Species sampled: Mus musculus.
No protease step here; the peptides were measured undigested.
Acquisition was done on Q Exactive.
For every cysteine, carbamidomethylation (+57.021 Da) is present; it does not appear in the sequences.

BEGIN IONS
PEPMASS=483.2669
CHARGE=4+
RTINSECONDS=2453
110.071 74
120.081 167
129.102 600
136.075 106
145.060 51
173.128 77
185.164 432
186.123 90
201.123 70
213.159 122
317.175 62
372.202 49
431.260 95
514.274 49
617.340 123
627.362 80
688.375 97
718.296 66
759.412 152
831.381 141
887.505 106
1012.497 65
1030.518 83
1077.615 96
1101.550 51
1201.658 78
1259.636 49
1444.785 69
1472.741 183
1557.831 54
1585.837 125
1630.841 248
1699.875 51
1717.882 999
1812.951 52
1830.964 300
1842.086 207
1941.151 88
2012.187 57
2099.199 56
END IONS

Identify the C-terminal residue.
G = glycine.

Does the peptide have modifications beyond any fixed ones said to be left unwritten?
No, there is none to report.

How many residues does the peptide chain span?
19 amino acid residues.

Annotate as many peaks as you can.
431.260 y5 | 617.340 y6 | 688.375 y7 | 759.412 y8 | 887.505 y9 | 1201.658 y12 | 1444.785 y14 | 1630.841 y16 | 1717.882 y17 | 1830.964 y18 | 213.159 b2 | 1699.875 y17-H2O | 1812.951 y18-H2O | 185.164 a2 | 145.060 int. SG | 173.128 int. LS-CO | 186.123 int. GK | 201.123 int. LS | 372.202 int. WGK

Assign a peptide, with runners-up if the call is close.
1. VLSGEDKSNIKAAWGKIGG 99%

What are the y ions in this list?
y5, y6, y7, y8, y9, y12, y14, y16, y17 and y18.

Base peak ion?
The signal at m/z 1717.882 corresponds to y17, namely the last 17 residues (SGEDKSNIKAAWGKIGG), charge 1+.

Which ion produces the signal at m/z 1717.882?
The ion observed at m/z 1717.882 is y17. It represents the last 17 residues (SGEDKSNIKAAWGKIGG), charge 1+.

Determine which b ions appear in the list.
b2.